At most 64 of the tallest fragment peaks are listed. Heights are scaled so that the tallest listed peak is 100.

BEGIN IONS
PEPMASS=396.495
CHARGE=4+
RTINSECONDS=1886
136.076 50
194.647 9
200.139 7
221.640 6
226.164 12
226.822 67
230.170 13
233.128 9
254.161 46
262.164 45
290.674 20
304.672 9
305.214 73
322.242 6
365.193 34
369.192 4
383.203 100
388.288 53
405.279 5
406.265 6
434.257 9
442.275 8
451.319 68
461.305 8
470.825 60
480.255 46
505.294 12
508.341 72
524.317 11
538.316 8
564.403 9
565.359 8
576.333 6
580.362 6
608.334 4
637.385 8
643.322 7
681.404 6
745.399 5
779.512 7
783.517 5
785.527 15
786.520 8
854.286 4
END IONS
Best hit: RPEPYK(tmtpro)GK(tmtpro) (high, 99%)
Mods: a TMTpro tag on K6 and a TMTpro tag on K8
Bonds covered: 6 of 7
Ions assigned: 136.076 -> imm Y; 226.164 -> y1²⁺; 254.161 -> b2; 305.214 -> cleaved tag; 365.193 -> b3-H2O; 383.203 -> b3; 451.319 -> y1; 470.825 -> y3²⁺; 480.255 -> b4; 508.341 -> y2; 538.316 -> b6²⁺; 643.322 -> b5

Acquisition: Cleavage enzyme: trypsin. Acquisition instrument: Orbitrap Fusion Lumos.